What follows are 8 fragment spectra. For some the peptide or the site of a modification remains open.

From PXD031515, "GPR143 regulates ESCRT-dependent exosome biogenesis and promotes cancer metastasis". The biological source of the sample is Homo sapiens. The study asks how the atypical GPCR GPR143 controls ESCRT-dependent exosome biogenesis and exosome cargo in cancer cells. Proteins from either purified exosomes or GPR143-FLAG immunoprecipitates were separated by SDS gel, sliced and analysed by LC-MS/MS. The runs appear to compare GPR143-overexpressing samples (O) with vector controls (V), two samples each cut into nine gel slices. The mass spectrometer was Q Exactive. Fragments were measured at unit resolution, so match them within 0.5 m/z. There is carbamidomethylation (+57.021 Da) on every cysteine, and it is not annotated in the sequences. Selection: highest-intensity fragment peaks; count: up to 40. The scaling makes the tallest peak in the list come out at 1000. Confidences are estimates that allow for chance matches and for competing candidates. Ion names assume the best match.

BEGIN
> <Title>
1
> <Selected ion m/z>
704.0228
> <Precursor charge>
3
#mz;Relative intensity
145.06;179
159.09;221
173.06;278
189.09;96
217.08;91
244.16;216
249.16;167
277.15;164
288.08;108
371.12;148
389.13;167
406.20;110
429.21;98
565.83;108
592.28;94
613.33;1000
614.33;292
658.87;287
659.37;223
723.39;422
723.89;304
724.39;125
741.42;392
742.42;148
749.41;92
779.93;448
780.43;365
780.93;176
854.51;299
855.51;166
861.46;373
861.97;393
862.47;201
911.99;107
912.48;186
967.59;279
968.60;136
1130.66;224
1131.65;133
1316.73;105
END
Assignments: 288.08: y(2), 371.12: b(3), 613.33: b(5), 614.33: b(5) 13C
Candidate: IKENKEVENPHY[Phospho]FLIR selected as M+1
Reliability: 45%
Other candidates: EQLQEEKQELLEYM[Oxidation]RK, probability 25%

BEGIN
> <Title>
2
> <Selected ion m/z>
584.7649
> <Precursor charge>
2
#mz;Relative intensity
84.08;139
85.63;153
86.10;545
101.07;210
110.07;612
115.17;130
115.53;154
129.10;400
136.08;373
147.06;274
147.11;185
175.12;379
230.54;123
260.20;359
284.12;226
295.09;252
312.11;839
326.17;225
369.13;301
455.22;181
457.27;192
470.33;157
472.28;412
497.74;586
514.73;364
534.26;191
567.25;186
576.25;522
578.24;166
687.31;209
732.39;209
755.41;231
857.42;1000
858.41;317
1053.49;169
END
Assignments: -
Candidate: none found

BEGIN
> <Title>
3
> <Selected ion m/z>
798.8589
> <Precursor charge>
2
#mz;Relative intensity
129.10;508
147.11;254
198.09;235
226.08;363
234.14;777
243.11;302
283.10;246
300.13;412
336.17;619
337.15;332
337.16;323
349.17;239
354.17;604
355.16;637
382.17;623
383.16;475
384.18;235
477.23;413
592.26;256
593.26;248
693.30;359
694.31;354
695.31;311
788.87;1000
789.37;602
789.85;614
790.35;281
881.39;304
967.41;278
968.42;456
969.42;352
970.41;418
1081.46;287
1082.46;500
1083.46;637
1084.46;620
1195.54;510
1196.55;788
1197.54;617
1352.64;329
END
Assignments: 147.11: y(1), 968.42: y(8), 1082.46: y(9), 243.11: b(2), 1352.64: b(11), 129.10: y(1)-H2O, 226.08: y(2)-H2O, 354.17: y(3)-H2O, 382.17: b(3)-NH3, 349.17: b(6)-H3PO4²⁺, 789.37: p-H2O²⁺, 969.42: y(8) 13C
Candidate: [Acetyl]-SIRDNS[Phospho]QGDEKPK selected as M+1
Reliability: 95%

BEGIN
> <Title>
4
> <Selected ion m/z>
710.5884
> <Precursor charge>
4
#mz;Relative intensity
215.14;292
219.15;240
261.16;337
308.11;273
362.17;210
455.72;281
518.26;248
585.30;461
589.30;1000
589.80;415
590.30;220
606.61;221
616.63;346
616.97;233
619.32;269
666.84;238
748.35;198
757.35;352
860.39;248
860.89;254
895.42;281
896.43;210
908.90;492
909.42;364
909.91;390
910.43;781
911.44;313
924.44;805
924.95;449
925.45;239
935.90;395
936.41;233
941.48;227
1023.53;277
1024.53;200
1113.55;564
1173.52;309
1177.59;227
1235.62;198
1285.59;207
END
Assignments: -
Candidate: unassigned

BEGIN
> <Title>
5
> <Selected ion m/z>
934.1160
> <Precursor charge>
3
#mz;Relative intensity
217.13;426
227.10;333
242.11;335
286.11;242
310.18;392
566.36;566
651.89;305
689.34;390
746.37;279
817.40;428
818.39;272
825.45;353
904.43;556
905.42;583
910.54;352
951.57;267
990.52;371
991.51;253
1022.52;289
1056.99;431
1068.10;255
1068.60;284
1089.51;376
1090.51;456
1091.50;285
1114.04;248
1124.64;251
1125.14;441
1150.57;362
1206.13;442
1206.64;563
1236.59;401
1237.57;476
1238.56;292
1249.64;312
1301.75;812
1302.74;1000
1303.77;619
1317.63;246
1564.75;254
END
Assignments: -
Candidate: unidentified

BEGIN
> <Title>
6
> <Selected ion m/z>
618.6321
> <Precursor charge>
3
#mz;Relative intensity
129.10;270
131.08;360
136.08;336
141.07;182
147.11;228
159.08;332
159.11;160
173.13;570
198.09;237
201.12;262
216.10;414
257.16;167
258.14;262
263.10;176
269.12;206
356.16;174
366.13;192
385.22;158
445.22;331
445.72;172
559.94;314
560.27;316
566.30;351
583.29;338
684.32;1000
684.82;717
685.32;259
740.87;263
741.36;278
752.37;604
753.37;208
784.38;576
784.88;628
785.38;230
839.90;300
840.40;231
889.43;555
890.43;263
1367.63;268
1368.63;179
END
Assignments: -
Candidate: no peptide assigned

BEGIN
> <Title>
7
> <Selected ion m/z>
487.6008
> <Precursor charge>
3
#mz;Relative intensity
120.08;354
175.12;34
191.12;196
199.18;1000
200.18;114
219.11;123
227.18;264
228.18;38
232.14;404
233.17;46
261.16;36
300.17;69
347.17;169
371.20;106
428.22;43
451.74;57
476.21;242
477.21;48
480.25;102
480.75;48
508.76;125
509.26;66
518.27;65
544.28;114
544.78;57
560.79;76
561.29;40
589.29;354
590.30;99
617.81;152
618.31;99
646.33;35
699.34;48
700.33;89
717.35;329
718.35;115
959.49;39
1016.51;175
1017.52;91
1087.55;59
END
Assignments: -
Candidate: unknown

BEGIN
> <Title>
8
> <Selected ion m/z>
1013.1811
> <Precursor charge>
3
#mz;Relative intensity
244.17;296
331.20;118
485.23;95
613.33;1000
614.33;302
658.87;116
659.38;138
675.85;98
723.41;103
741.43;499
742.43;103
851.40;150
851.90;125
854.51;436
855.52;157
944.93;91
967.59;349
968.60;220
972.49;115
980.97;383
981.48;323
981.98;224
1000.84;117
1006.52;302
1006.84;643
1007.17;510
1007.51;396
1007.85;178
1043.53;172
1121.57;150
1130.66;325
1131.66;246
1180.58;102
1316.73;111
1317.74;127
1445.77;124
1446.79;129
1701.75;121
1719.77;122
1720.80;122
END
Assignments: -
Candidate: not identified